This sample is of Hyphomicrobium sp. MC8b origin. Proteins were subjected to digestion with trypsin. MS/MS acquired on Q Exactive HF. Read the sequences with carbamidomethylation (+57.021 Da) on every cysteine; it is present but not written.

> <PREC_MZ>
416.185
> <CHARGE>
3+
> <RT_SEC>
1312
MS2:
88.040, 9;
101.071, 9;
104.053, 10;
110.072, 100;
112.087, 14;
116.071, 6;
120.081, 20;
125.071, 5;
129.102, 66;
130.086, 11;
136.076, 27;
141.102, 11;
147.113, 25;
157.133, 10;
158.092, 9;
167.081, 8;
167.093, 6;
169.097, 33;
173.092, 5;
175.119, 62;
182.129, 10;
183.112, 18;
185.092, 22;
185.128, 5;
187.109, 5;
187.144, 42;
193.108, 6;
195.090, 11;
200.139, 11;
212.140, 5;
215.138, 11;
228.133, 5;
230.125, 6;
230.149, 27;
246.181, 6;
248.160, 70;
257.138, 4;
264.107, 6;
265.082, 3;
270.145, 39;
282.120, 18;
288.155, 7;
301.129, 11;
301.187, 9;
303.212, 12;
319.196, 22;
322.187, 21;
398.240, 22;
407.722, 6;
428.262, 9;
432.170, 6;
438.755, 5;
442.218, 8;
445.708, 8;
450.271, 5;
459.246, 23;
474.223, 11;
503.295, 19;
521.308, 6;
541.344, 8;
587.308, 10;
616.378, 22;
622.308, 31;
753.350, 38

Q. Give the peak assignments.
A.
175.119 y_1 +R
322.187 y_2 +F
459.246 y_3 +H
230.125 y_3(2+)
622.308 y_4 +Y
753.350 y_5 +M
445.708 y_6(2+) +H
474.223 y_7(2+) +G
158.092 y_1-NH3
442.218 y_3-NH3
88.040 a_1
185.092 a_2
264.107 int(SGH-H2O)
282.120 int(SGH)
432.170 int(HMY)
104.053 imm M
110.072 imm H
112.087 imm R-NH3
120.081 imm F
136.076 imm Y

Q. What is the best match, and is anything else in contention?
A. DPSGHMYHFR
P(correct): 99%
Alternatives: none close

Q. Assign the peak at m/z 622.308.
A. The ion y_4 accounts for m/z 622.308: the last 4 residues (YHFR), charge 1+.

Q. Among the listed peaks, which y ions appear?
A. y1, y2, y3, y4, y5, y6 and y7.